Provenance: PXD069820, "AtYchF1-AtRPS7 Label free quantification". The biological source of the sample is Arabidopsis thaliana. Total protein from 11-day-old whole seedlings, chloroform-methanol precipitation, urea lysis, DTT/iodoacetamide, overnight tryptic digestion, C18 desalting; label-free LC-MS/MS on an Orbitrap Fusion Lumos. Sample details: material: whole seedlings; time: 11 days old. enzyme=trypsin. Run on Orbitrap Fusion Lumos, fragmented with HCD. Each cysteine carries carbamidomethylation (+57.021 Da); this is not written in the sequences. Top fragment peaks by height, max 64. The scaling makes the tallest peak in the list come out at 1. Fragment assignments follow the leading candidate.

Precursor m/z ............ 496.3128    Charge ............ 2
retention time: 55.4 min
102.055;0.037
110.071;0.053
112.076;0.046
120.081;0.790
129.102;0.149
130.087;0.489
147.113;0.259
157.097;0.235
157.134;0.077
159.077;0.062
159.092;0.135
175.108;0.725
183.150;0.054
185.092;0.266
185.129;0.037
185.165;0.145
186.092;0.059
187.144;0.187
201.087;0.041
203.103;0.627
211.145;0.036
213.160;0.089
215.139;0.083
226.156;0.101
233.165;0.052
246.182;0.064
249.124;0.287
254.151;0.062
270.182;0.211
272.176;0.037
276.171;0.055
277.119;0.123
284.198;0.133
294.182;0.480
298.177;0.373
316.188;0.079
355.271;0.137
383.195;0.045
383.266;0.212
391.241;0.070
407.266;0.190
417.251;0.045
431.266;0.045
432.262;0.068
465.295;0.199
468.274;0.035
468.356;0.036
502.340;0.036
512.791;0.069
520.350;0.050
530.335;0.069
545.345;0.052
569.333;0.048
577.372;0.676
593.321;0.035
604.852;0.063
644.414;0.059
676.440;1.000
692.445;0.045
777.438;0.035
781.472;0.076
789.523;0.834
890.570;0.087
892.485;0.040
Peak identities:
ion	m/z
y1 +K	147.113
y5(2+)	298.177
b3 +GLI	284.198
y1-H2O	129.102
y1-NH3	130.087
imm. F	120.081
First choice: GLIISFTLK
Match confidence: likely, 80%
Lower-ranked matches: none of these - long shot, 20%
Likely also present: FEALGWHVIWVK, charge 3, m/z 495.61; its peaks: y2 246.182, b2 277.119, y3 432.262, y4 545.345, y5 644.414, y6 781.472